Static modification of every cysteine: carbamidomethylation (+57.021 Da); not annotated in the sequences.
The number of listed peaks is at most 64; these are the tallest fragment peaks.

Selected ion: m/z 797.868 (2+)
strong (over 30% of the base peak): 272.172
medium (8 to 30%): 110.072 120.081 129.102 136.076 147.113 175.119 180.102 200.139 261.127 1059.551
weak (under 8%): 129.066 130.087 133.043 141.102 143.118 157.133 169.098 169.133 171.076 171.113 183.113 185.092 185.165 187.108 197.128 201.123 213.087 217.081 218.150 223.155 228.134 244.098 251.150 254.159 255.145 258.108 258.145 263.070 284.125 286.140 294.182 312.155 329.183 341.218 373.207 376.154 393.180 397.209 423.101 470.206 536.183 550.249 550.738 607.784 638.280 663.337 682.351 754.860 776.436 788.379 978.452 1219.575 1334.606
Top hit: IM[Oxidation]DCPADLIYDPR (99%)
Modifications: oxidation on M2 | Molecular formula: C68H107N17O23S2 | Theoretical neutral mass: 1593.7167 Da | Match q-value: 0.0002 | From protein: Chondroitin proteoglycan 1 (cpg-1, Q17802) | Location: 88-100 | Measured neutral mass: 1593.721 Da
Interpreted peaks:
  133.043 C(cam) immonium
  136.076 Y immonium
  141.102 int PA-CO
  169.098 int PA
  175.119 y1
  185.092 int DP-CO
  197.128 b2-CH4SO
  213.087 int DP
  255.145 y2-NH3
  261.127 b2
  263.070 int M[Oxidation]D
  272.172 y2
  284.125 int PAD
  312.155 b3-CH4SO
  376.154 b3
  397.209 int PADL
  423.101 int M[Oxidation]DC
  536.183 b4
  663.337 y5
  776.436 y6
  1059.551 y9
  1219.575 y10
  1334.606 y11

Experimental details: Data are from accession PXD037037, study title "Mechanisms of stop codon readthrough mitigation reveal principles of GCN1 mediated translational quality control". The study covers Caenorhabditis elegans and Homo sapiens. Protein digestion was performed with trypsin. These are HCD spectra acquired on Q Exactive HF.